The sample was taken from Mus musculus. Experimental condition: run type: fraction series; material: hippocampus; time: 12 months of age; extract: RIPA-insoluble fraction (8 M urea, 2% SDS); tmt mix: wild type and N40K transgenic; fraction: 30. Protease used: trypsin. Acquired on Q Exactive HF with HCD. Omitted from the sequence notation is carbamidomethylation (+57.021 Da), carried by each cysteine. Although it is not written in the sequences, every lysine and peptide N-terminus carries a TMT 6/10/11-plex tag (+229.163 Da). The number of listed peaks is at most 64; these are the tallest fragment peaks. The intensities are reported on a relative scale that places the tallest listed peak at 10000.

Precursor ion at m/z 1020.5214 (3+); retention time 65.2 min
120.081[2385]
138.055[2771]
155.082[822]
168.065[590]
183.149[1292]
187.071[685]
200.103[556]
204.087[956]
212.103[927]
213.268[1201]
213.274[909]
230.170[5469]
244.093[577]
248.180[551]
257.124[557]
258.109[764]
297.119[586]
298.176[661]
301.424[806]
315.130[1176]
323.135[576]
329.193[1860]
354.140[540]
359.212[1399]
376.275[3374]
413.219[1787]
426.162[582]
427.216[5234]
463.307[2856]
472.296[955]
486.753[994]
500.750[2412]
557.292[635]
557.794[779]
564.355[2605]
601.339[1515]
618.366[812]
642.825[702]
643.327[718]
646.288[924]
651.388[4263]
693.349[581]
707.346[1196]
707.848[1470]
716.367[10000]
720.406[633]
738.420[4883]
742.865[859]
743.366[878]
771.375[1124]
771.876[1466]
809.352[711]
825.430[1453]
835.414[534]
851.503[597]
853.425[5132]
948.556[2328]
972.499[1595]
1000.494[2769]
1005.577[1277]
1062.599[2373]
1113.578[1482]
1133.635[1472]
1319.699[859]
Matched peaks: 376.275 is y1 +K | 463.307 is y2 +S | 564.355 is y3 +T | 651.388 is y4 +S | 738.420 is y5 +S | 851.503 is y6 +L | 948.556 is y7 +P | 1005.577 is y8 +G | 1062.599 is y9 +G | 1133.635 is y10 +A | 1319.699 is y12 +GE | 359.212 is b1 +E | 472.296 is b2 +L | 601.339 is b3 +E | 716.367 is b4 +N(+0.98) | 853.425 is b5 +H | 427.216 is b5^2 | 1000.494 is b6 +F | 500.750 is b6^2 | 1113.578 is b7 +L | 557.292 is b7^2 | 642.825 is b10^2 +GGG | 707.346 is b11^2 +E | 742.865 is b12^2 +A | 771.375 is b13^2 +G | 720.406 is y5-H2O | 835.414 is b5-H2O | 825.430 is a5 | 972.499 is a6 | 155.082 is int. GP | 187.071 is int. GE | 200.103 is int. AQ | 212.103 is int. GGP | 244.093 is int. GGE | 257.124 is int. GAQ | 258.109 is int. GEA | 297.119 is int. QGE-H2O | 298.176 is int. PLS | 315.130 is int. QGE | 120.081 is imm. F | 230.170 is cleaved tag | 557.794 is b7^2 iso1 | 643.327 is b10^2 iso1 | 707.848 is b11^2 iso1 | 743.366 is b12^2 iso1 | 771.876 is b13^2 iso1
Interpretation: ELEN(+0.98)HFLGGGEAGAQGEAGGPLSSTSK, 0.99
Modifications: deamidation on N4
Formula: C125[13C]8H209N33[15N]2O47
Error: +5.7 ppm
Bonds covered: 22 of 26
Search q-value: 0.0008
Protein: SH3 and multiple ankyrin repeat domains protein 2 (Shank2, Q80Z38)
Neutral mass: 3058.542 Da
Residues the ladder does not order: A14-Q15, G16-E17